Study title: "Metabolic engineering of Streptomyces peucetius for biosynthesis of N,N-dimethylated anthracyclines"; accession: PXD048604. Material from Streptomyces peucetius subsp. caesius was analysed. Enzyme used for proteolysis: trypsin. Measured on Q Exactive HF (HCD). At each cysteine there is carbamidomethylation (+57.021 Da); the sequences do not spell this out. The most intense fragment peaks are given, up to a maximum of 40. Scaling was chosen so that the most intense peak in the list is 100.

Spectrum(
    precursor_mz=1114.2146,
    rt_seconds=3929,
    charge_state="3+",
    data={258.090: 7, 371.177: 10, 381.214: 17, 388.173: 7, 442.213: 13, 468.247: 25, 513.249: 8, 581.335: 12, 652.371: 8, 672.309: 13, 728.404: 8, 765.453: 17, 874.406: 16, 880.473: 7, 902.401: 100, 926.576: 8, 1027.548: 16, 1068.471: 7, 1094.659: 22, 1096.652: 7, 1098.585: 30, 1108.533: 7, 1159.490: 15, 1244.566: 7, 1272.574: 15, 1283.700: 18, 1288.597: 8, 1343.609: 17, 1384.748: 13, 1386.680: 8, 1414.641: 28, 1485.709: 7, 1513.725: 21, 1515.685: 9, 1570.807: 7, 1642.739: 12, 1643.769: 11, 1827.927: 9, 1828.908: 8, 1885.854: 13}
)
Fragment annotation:
  381.214 y3
  468.247 y4
  581.335 y5
  652.371 y6
  765.453 y7
  880.473 y8
  1027.548 y9
  1098.585 y10
  1283.700 y12
  1384.748 y13
  728.404 y14^2+
  1570.807 y15
  1827.927 y17
  902.401 b8
  1159.490 b10
  1272.574 b11
  1343.609 b12
  672.309 b12^2+
  1414.641 b13
  1513.725 b14
  1642.739 b15
  1885.854 b17
  1288.597 b24^2+
  874.406 a8
  1108.533 precursor-17^3+
  258.090 internal PC
  371.177 internal PCI
  442.213 internal PCIA
  513.249 internal PCIAA
ID: [Gln->pyro-Glu]-QYEEGRGVPCIAAVEQDATGKAFDLALSYAK
Confidence: very strong, 99%
Modifications: cyclisation to pyroglutamate on the N-terminus
Formula: C147H226N38O49S
Theoretical neutral mass: 3339.6082 Da
Mass error: +4.1 ppm
Explained intensity: 83%
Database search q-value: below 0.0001
Observed mass: 3339.622 Da
Order taken from the database: Q1-V8, P9-C10, G20-K21, Y29-K31